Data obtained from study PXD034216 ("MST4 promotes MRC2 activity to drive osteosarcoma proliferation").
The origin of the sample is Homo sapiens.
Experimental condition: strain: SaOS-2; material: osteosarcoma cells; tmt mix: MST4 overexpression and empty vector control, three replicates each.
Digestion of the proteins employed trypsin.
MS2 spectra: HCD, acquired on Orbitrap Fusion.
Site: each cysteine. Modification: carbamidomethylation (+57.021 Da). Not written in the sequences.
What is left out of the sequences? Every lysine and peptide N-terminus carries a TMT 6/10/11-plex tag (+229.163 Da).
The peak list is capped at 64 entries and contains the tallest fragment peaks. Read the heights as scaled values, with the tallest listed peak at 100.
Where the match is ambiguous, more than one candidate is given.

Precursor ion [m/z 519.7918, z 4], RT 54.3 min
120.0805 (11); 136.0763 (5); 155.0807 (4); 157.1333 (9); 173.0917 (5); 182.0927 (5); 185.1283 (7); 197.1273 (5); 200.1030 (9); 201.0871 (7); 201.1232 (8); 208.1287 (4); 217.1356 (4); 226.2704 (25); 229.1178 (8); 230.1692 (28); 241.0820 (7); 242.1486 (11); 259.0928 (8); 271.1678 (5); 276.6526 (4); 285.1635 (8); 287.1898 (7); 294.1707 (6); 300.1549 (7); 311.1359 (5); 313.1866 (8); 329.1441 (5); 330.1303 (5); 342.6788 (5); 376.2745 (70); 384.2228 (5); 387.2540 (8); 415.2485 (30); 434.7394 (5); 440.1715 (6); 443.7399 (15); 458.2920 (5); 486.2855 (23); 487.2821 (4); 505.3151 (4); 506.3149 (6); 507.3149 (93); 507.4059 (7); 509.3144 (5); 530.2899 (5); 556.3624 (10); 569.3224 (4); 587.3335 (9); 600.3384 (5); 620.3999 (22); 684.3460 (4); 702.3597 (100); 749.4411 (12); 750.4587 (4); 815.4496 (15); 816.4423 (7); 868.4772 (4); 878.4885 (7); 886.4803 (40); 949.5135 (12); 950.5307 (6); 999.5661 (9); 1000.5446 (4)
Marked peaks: 155.0807 = internal AT-H2O; 157.1333 = internal IA-CO; 173.0917 = internal AT; 185.1283 = internal IA; 200.1030 = internal QA; 201.0871 = internal AE; 201.1232 = internal DI-CO; 229.1178 = internal DI; 230.1692 = tag ion; 241.0820 = internal EE-H2O; 242.1486 = internal IQ; 259.0928 = internal EE; 287.1898 = b1; 300.1549 = internal DIA; 311.1359 = internal QAE-H2O; 313.1866 = internal AIQ; 329.1441 = internal QAE; 330.1303 = internal AEE; 376.2745 = y1; 384.2228 = internal AIQA; 387.2540 = a2; 415.2485 = b2; 458.2920 = a3; 486.2855 = b3; 507.3149 = y2; 530.2899 = y7-H2O²⁺; 569.3224 = b4-H2O; 587.3335 = b4; 620.3999 = y3; 684.3460 = b5-H2O; 702.3597 = b5; 749.4411 = y4; 815.4496 = b6; 868.4772 = b7-H2O; 878.4885 = y5; 886.4803 = b7; 949.5135 = y6; 999.5661 = b8
Peptide call: GQATDIAIQAEEIMK (0.99)
PTMs: only the fixed ones | Monoisotopic mass: 2075.1338 Da | Error: +2.0 ppm | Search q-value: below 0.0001 | From protein: ATP-dependent Clp protease proteolytic subunit, mitochondrial (CLPP, Q16740) | Protein positions: 186-200 | Taxon: Homo sapiens